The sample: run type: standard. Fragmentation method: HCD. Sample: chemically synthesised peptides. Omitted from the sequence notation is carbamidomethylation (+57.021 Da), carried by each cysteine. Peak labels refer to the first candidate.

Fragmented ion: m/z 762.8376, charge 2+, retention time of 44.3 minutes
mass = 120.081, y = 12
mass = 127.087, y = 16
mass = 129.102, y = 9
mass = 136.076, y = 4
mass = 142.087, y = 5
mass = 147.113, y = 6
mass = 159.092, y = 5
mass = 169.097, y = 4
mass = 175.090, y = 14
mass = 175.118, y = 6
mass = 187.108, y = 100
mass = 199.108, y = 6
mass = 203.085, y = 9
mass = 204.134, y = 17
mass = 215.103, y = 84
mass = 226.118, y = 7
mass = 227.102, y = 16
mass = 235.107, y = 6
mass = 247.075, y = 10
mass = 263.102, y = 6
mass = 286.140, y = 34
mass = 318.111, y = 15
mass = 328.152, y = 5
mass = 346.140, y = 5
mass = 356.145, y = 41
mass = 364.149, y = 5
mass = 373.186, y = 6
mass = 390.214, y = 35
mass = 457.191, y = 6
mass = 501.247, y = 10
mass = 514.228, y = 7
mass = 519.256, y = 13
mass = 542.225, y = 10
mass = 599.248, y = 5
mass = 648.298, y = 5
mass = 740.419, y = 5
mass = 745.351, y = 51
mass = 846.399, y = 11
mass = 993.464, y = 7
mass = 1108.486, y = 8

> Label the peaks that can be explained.
147.113 [y1+]; 204.134 [y2+]; 390.214 [y3+]; 519.256 [y4+]; 648.298 [y5+]; 745.351 [y6+]; 846.399 [y7+]; 993.464 [y8+]; 1108.486 [y9+]; 215.103 [b2+]; 286.140 [b3+]; 129.102 [y1-H2O+]; 501.247 [y4-H2O+]; 187.108 [a2+]; 175.090 [internal AM-CO]; 199.108 [internal TP]; 203.085 [internal AM]; 227.102 [internal PE]; 235.107 [internal DF-CO]; 247.075 [internal MD]; 263.102 [internal DF]; 318.111 [internal AMD]; 328.152 [internal TPE]; 346.140 [internal DFT-H2O]; 356.145 [internal PEE]; 364.149 [internal DFT]; 457.191 [internal TPEE]; 542.225 [internal PEEW]; 599.248 [internal PEEWG]; 120.081 [Imm-F]; 159.092 [Imm-W]

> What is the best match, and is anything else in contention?
DVAMDFTPEEWGK
Confidence in the match: near certain, 99%

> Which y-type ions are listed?
y1, y2, y3, y4, y5, y6, y7, y8 and y9.